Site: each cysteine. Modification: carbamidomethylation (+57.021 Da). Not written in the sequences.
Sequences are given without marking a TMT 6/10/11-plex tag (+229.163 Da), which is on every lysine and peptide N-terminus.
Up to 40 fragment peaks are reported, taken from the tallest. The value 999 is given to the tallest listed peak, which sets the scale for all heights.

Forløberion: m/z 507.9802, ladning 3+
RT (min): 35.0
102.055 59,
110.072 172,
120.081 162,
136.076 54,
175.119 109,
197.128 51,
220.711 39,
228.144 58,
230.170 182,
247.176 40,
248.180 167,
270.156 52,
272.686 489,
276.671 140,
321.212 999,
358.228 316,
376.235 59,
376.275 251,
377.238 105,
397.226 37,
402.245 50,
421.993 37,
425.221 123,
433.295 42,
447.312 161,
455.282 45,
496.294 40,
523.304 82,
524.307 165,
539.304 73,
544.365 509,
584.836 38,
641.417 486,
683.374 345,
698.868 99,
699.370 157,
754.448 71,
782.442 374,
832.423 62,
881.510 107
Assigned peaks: 376.275 [y1 +K], 447.312 [y2 +A], 544.365 [y3 +P], 272.686 [y3(2+)], 641.417 [y4 +P], 321.212 [y4(2+)], 358.228 [b1 +Q], 455.282 [b2 +P], 683.374 [b4 +PM], 782.442 [b5 +V], 881.510 [b6 +V], 754.448 [a5], 197.128 [VP internal], 425.221 [PPMV internal], 230.170 [tag ion]
Peptide: QPPMVVPPAK
Est. probability: 99%
Competing matches: -
Modified residues: only the fixed ones; Chemical formula: C65[13C]8H122N14[15N]2O16S; Monoisotopic mass: 1520.9155 Da; Mass error: +2.2 ppm; Order not fixed by the main ion series: P3-M4

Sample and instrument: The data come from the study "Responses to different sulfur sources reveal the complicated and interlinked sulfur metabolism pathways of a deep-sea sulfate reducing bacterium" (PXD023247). The biological source of the sample is Oceanidesulfovibrio marinus. Sample conditions: run type: fraction series; strain: CS1; material: cells. The digest was prepared with trypsin. The instrument in this experiment was Q Exactive Plus; ions were fragmented by HCD.